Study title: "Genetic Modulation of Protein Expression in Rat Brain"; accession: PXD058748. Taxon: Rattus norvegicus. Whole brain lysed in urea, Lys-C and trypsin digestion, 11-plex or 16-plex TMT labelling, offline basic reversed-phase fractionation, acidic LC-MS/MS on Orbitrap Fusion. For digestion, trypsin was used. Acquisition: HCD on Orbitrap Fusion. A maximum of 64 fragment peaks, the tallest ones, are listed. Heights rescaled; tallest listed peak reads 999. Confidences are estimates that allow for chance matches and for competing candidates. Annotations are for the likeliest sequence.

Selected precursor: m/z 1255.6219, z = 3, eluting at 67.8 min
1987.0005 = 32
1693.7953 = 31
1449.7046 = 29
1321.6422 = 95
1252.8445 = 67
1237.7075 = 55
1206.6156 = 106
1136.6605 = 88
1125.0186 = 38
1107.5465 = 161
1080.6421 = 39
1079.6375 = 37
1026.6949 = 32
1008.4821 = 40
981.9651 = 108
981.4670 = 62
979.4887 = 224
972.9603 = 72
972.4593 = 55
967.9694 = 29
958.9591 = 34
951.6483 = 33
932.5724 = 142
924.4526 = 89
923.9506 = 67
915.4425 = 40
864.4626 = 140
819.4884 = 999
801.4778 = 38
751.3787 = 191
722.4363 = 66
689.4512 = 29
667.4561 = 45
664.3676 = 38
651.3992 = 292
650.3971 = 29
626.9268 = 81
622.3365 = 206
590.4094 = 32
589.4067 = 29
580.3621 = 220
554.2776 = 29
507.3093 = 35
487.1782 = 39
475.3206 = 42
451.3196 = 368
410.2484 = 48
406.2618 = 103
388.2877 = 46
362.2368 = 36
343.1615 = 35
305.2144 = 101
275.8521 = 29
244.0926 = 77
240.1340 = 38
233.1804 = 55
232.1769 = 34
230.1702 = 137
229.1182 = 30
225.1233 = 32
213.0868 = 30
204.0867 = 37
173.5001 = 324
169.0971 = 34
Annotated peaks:
819.4884 y_5
451.3196 y_1
651.3992 y_3
979.4887 b_6
580.3621 y_2
622.3365 b_3
751.3787 b_4
1107.5465 b_7
932.5724 y_6
864.4626 b_5
1206.6156 b_8
406.2618 b_1
305.2144 whole tag
1321.6422 b_9
1136.6605 y_8
244.0926 int(DQ)
722.4363 y_4
1237.7075 y_9
410.2484 y_5++
1080.6421 y_7 13C
487.1782 int(DQNE)
240.1340 int(PAA)
801.4778 y_5-H2O
1079.6375 y_7
507.3093 b_2
343.1615 int(DQV)
169.0971 int(PA)
229.1182 int(LD)
1449.7046 b_10
Proposed sequence: (+304.21)-TTDELDQVDQNEM(+15.99)VSASESQTGFLPAAEK(+304.21)
Certainty: 0.90
Formula: C146[13C]14H256N36[15N]4O61S | Precursor mass error: +5.5 ppm | Explained intensity: 68% | Bond coverage: 19 of 28 | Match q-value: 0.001 | Source protein: High affinity cationic amino acid transporter 1 (Slc7a1, P30823) | Residues: 441-469 | Precursor neutral mass: 3763.844 Da